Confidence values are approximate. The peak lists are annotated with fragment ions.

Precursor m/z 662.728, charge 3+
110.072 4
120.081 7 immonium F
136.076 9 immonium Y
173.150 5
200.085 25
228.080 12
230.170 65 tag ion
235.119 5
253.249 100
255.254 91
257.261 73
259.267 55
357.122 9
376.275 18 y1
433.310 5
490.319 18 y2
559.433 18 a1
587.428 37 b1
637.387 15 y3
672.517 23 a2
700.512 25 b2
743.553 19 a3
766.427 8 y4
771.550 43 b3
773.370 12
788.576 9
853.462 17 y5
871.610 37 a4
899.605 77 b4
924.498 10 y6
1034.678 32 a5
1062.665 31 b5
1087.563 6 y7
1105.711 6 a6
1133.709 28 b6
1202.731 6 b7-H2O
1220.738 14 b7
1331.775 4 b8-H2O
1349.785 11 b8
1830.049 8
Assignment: (+229.16)-K(+229.16)IAQYASEFNK(+229.16)
Certainty: very high, 99%
Formula: C83[13C]12H151N18[15N]3O24
Calculated mass: 1985.1554 Da
Matched intensity: 59%
Bond coverage: 10 of 10
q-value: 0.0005
Organism: Pisum sativum
Neutral mass: 1985.162 Da
Residues the ladder does not order: none

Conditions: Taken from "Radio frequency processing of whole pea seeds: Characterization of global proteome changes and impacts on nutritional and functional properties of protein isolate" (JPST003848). The sample originates from Lathyrus oleraceus subsp. oleraceus. Recorded for this sample: material: seed protein isolate. Proteolysis: trypsin. The experiment used Q Exactive as its mass spectrometer.